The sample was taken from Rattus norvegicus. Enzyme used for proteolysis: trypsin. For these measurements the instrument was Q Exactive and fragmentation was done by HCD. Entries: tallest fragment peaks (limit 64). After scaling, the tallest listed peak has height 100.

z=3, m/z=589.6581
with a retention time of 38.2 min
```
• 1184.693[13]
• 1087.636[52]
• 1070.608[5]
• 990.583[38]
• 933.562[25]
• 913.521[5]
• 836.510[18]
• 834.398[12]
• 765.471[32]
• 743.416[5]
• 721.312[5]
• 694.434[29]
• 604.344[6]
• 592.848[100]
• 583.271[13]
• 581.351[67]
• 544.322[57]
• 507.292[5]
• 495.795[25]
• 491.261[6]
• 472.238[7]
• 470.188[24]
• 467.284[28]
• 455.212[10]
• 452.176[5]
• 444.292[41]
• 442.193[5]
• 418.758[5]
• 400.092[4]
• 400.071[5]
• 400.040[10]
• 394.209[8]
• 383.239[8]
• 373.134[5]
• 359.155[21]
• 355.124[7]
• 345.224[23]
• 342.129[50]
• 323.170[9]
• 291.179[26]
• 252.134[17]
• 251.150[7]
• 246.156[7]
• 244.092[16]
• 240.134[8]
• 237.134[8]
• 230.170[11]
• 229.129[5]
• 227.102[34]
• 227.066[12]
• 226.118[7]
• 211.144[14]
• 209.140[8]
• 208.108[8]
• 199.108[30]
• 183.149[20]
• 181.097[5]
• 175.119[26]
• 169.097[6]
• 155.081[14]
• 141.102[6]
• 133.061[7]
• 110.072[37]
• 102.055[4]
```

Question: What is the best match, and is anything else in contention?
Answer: LPEDQPPGPAALHVVAR (near certain)

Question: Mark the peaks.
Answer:
y1	175.119
y2	246.156
y3	345.224
y4	444.292
y5	581.351
y5 2+	291.179
y6	694.434
y7	765.471
y7 2+	383.239
y8	836.510
y8 2+	418.758
y9	933.562
y9 2+	467.284
y10	990.583
y10 2+	495.795
y11	1087.636
y11 2+	544.322
y12	1184.693
y12 2+	592.848
b2	211.144
b4	455.212
b5	583.271
b8	834.398
y2-NH3	229.129
y11-NH3	1070.608
a2	183.149
int PA-CO	141.102
int PG	155.081
int PA	169.097
int PE-CO	199.108
int HV-CO	209.140
int QP	226.118
int PE	227.102
int HV	237.134
int PAA	240.134
int DQ	244.092
int LH	251.150
int PPG	252.134
int QPP	323.170
int PED	342.129
int EDQ-H2O	355.124
int EDQ	373.134
int PGPAA	394.209
int PEDQ	470.188
int PPGPAA	491.261
int PGPAAL	507.292
imm E	102.055
imm H	110.072

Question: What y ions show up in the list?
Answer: y1, y2, y3, y4, y5, y6, y7, y8, y9, y10, y11 and y12.